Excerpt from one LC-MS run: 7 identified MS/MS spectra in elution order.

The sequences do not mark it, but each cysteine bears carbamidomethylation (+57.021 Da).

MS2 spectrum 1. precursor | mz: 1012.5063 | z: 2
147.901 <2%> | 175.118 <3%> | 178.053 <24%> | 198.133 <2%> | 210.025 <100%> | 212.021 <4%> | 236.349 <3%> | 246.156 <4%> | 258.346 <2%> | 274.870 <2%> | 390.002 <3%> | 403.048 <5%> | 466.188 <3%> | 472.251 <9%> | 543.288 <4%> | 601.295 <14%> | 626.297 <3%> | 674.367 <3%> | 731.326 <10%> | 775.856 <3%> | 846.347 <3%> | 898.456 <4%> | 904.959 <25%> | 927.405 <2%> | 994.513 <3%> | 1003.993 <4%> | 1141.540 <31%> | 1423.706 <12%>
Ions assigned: y1+ = 175.12, y2+ = 246.16, y4+ = 472.25, y5+ = 601.30, y16++ = 898.46, y8+ = 927.41, precursor-NH3++ = 1003.99, b13+ = 1423.71
Candidate sequences:
1. VEGNEVLVTRPNDEPEAR | 90%

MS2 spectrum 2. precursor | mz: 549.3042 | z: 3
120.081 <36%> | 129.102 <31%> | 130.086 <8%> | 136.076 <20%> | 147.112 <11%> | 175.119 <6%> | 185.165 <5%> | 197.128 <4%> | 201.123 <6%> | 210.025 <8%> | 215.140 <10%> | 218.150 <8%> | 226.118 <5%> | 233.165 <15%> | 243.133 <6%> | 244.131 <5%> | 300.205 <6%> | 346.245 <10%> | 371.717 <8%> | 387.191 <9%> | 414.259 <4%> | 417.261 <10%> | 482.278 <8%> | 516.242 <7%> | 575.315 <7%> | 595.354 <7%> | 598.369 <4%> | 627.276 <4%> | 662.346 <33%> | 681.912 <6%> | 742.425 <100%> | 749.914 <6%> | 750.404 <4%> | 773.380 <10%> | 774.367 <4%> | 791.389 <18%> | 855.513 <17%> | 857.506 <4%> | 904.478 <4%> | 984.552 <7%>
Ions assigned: Imm-F = 120.08, y1-H2O+ = 129.10, y1-NH3+ = 130.09, y1+ = 147.11, y2-NH3+ = 201.12, int IE-CO = 215.14, y2+ = 218.15, a2+ = 233.17, int IE = 243.13, int DK = 244.13, y3+ = 346.25, b6++ = 371.72, y7-H2O++ = 387.19, b3+ = 417.26, y5+ = 575.32, y6+ = 662.35, b6+ = 742.43, y13++ = 749.91, y7-H2O+ = 773.38, y7-NH3+ = 774.37, y7+ = 791.39, b7+ = 855.51, y8+ = 904.48, b8+ = 984.55
Candidate sequences:
1. FLRPLDIESNDKAK | 99%

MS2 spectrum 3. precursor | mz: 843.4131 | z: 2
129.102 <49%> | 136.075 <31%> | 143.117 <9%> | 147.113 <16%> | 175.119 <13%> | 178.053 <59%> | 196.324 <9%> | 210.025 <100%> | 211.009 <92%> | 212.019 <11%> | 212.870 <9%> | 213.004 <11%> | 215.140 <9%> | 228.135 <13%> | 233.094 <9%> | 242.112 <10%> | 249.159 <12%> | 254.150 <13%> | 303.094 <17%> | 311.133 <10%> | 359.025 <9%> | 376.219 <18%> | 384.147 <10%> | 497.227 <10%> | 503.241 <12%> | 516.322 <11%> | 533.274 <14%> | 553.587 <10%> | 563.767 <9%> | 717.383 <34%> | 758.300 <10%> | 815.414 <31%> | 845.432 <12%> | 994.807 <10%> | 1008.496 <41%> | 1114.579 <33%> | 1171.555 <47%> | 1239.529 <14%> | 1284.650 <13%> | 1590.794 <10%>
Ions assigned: y1-H2O+ = 129.10, Imm-Y = 136.08, y1+ = 147.11, y4+ = 376.22, b5-H2O+ = 384.15, b6-H2O+ = 497.23, y8+ = 717.38, y9+ = 845.43, y10+ = 1008.50, y11+ = 1171.56, y12+ = 1284.65
Candidate sequences:
1. GADGTLYYQGNAVTAGK | 90%

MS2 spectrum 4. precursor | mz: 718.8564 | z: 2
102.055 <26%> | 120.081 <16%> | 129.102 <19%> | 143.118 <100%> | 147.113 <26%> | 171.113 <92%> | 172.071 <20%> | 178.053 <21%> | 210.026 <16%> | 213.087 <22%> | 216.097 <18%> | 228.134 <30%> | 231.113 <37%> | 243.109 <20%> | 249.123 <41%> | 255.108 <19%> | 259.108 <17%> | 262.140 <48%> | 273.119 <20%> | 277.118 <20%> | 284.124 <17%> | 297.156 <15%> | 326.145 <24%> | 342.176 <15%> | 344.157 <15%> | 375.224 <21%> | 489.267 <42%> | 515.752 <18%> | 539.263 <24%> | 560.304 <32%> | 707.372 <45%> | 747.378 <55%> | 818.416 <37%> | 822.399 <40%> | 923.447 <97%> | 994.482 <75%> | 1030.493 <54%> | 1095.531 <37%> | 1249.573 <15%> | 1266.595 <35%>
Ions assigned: Imm-F = 120.08, y1-H2O+ = 129.10, a2+ = 143.12, y1+ = 147.11, b2+ = 171.11, int GN = 172.07, int NT = 216.10, b3+ = 228.13, int AGN = 243.11, int GNT-H2O = 255.11, y2+ = 262.14, int GNT = 273.12, b4+ = 342.18, int AGNT = 344.16, y3+ = 375.22, y4+ = 489.27, y10-H2O++ = 539.26, y5+ = 560.30, y6+ = 707.37, y7+ = 822.40, y8+ = 923.45, y9+ = 994.48, y10+ = 1095.53, y12-NH3+ = 1249.57, y12+ = 1266.60
Candidate sequences:
1. VAGNTATDFANIDK | 99%

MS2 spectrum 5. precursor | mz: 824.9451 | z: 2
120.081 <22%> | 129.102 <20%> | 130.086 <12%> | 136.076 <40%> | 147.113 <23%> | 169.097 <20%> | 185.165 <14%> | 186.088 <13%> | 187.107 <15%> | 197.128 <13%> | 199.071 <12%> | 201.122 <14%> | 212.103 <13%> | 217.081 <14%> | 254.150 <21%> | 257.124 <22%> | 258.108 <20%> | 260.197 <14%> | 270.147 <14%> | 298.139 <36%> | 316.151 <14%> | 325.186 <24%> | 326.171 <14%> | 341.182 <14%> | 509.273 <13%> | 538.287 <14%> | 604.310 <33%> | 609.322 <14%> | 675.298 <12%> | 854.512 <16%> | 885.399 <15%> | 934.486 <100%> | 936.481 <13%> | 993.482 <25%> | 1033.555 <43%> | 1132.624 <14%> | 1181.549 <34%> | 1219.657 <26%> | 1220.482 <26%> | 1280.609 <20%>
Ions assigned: y1-H2O+ = 129.10, y1-NH3+ = 130.09, Imm-Y = 136.08, y1+ = 147.11, b3-H2O+ = 254.15, y2+ = 260.20, int PVE = 326.17, b4-H2O+ = 341.18, y5+ = 609.32, int PVEYEG = 675.30, y8+ = 934.49, y9+ = 1033.56, y10+ = 1132.62, y11+ = 1219.66
Candidate sequences:
1. ASLSASVVPVEYEGIK | 90%
Probably co-isolated: EAGIVGMGGAGFPTCVK/2 at m/z 825.90, with b3+ = 258.11, y5+ = 604.31, y10+ = 993.48, y12+ = 1181.55, y13+ = 1280.61

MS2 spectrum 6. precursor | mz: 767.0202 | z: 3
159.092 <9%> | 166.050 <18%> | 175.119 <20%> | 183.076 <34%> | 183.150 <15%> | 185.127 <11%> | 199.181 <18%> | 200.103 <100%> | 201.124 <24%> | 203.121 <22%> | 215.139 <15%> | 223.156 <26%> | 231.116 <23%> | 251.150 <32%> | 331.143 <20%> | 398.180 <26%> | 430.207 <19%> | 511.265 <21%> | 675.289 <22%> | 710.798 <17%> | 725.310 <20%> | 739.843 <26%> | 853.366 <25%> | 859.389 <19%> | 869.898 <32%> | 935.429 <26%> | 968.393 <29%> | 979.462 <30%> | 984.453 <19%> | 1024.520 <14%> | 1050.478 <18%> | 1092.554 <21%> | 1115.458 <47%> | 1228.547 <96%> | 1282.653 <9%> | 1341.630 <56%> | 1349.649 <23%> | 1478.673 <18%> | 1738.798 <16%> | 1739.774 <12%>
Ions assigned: y1+ = 175.12, b2-NH3+ = 183.08, b2+ = 200.10, int MV-CO = 203.12, int HI-CO = 223.16, int MV = 231.12, int HI = 251.15, b3+ = 331.14, int PYH = 398.18, b4+ = 430.21, int PYHI = 511.27, y5+ = 725.31, y11++ = 739.84, y6+ = 853.37, y13++ = 869.90, y14++ = 935.43, y7+ = 968.39, y16++ = 1050.48, y8+ = 1115.46, y9+ = 1228.55, y10+ = 1341.63, y11+ = 1478.67, y13+ = 1738.80
Candidate sequences:
1. AQMVMPYHILFDQYEEER | 99%

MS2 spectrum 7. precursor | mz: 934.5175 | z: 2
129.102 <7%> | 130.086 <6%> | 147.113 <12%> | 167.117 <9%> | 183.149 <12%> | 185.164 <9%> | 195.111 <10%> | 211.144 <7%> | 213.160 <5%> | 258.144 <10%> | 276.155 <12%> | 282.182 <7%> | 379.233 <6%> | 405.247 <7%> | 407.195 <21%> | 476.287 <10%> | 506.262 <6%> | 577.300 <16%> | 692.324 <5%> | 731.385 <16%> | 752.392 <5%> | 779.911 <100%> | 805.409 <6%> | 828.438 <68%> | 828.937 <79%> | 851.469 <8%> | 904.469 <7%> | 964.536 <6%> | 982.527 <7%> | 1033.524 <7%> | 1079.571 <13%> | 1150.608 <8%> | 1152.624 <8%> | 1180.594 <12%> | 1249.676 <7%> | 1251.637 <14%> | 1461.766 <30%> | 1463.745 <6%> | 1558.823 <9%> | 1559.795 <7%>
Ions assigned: y1-H2O+ = 129.10, y1-NH3+ = 130.09, y1+ = 147.11, int PP-CO = 167.12, int PL-CO = 183.15, a2+ = 185.16, int PP = 195.11, int PL = 211.14, b2+ = 213.16, y2-H2O+ = 258.14, y2+ = 276.16, int PPPL = 405.25, y3+ = 407.20, y4+ = 506.26, y5+ = 577.30, y6+ = 692.32, y13++ = 731.39, y14++ = 779.91, y7+ = 805.41, y15++ = 828.44, y15++ isotope = 828.94, y8+ = 904.47, y11+ = 1251.64, y13+ = 1461.77, y14+ = 1558.82
Candidate sequences:
1. LVPPPLEFAVLDAVMEK | 99%

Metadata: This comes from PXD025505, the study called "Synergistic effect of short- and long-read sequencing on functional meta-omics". The study compares short-read, long-read and hybrid metagenomic assemblies for gene and protein prediction. For one human fecal sample from a healthy volunteer, metatranscriptomic and metaproteomic data were used to check the metagenome-based protein predictions. The single metaproteomic run is searched against the predicted protein databases. Recorded for this sample: organism: human gut metagenome; material: feces; clinical group: healthy; extract: protein fraction from sequential DNA/RNA/protein extraction, in-gel tryptic digest. The digest was prepared with trypsin. Acquisition was done on Q Exactive HF.